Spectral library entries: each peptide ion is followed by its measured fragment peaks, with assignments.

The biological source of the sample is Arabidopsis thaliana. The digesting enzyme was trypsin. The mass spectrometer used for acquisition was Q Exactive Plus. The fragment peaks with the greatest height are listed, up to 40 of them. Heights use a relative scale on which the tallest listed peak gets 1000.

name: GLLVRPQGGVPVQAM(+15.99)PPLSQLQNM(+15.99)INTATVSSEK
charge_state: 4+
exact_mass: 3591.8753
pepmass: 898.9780
mz: [977.587, 936.462, 1037.529, 450.219, 1519.846, 325.186, 949.592, 1173.711, 686.906, 1049.550, 822.416, 253.129, 1005.529, 1310.630, 650.334, 543.260, 1159.571, 721.371, 1301.771, 537.824, 1114.026, 523.290, 850.429, 878.510, 513.256, 1163.568, 1025.502, 549.286, 1029.510, 1039.017, 764.431, 539.371, 1029.031, 760.923, 1372.807, 345.212, 308.195, 396.223, 849.935, 363.187]
RelativeIntensity: [1000, 441, 373, 300, 280, 253, 253, 250, 233, 232, 206, 192, 192, 176, 173, 172, 147, 136, 136, 108, 108, 107, 107, 104, 97, 96, 95, 95, 93, 93, 91, 90, 89, 88, 87, 86, 85, 83, 83, 80]
ann: ["b10", "y9", "y19^2", "y4", "b15", "PVQ internal", "a10", "b12", "b14^2", "y10", "y8", null, "y19-CH4SO^2", "y12", "y6", "PVQAM(+15.99) internal", null, "y7", "b13", "b11^2", null, "PPLSQ internal", null, "b9", null, null, null, "y5", null, null, null, "b5", null, null, "b14", null, "PPL internal", "PVQA internal", null, "y3"]
Probability: 0.99

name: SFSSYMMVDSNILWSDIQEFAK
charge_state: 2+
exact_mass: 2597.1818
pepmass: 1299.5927
mz: [1123.544, 1665.813, 937.463, 1236.629, 1764.882, 1550.779, 554.224, 1895.930, 735.402, 622.320, 494.262, 685.262, 850.433, 365.218, 1349.712, 2027.944, 536.215, 1667.792, 2026.968, 391.160, 235.109, 816.295, 1463.760, 373.149, 703.278, 207.112, 526.233, 338.135, 560.201, 667.254, 933.384, 572.235, 218.150, 1363.578, 573.251, 592.243, 1362.582, 758.325, 605.293, 544.241]
RelativeIntensity: [1000, 920, 844, 805, 482, 406, 390, 380, 362, 360, 333, 324, 302, 298, 269, 251, 247, 246, 246, 228, 226, 196, 192, 178, 169, 161, 156, 152, 144, 134, 133, 132, 131, 129, 121, 117, 117, 117, 115, 114]
ann: ["y9", "y14", "y8", "y10", "y15", "y13", "b5-H2O", "y16", "y6", "y5", "y4", "b6-H2O", "y7", "y3", "y11", null, null, null, "y17", "b4-H2O", "b2", null, "y12", null, "b6", "a2", null, "SSY internal", null, null, "b8", "b5", "y2", "b12+i", null, null, "b12", null, "y5-NH3", "a5"]
Probability: 0.99

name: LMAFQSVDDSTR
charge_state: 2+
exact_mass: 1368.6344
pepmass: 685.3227
mz: [779.350, 217.137, 272.172, 1125.521, 245.132, 213.160, 169.133, 560.279, 110.072, 1054.475, 227.102, 185.165, 907.414, 175.119, 129.102, 136.076, 316.169, 593.247, 120.081, 187.144, 326.171, 130.065, 360.029, 101.071, 147.113, 478.224, 430.088, 359.029, 890.380, 1057.459, 157.134, 201.123, 659.345, 692.327, 147.076, 363.200, 191.118, 822.410, 173.129, 159.091]
RelativeIntensity: [1000, 901, 761, 726, 699, 641, 622, 592, 564, 518, 513, 497, 472, 440, 414, 411, 410, 371, 369, 340, 334, 324, 321, 300, 293, 292, 272, 271, 269, 266, 262, 256, 243, 224, 199, 198, 198, 188, 185, 185]
ann: ["y7", "a2", null, "y10", "b2", null, null, null, null, "y9", null, null, "y8", "y1", null, null, "b3", "y5", "Imm-F", null, null, null, null, "Imm-Q", null, "y4", null, null, "y8-NH3", null, null, null, null, "y6", null, "y3", null, null, null, null]
Probability: 0.99

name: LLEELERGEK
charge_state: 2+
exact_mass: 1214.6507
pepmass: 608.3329
mz: [86.097, 199.180, 989.488, 129.102, 227.175, 860.446, 551.792, 217.081, 189.087, 147.113, 861.425, 156.077, 84.081, 731.407, 110.071, 1102.572, 495.250, 1019.502, 130.065, 560.282, 130.086, 618.318, 175.118, 243.134, 136.075, 159.092, 971.467, 169.133, 101.071, 84.045, 102.055, 239.094, 489.277, 486.244, 171.149, 1020.453, 120.081, 240.134, 173.128, 1069.548]
RelativeIntensity: [1000, 758, 744, 446, 333, 262, 205, 184, 165, 157, 157, 141, 139, 138, 135, 131, 130, 120, 108, 108, 103, 103, 100, 94, 93, 91, 91, 87, 86, 86, 84, 83, 80, 77, 74, 67, 64, 62, 61, 56]
ann: ["Imm-L/I", "a2", "y8", "y1-H2O", "b2", "y7", "y9^2", null, null, "y1", null, null, "Imm-K-NH3", "y6", null, "y9", "y8^2", null, null, null, "y1-NH3", "y5", null, "LE internal", null, null, null, null, null, "Imm-E-H2O", "Imm-E", null, "y4", "y8-H2O^2", null, null, null, null, null, "b9"]
Probability: 0.99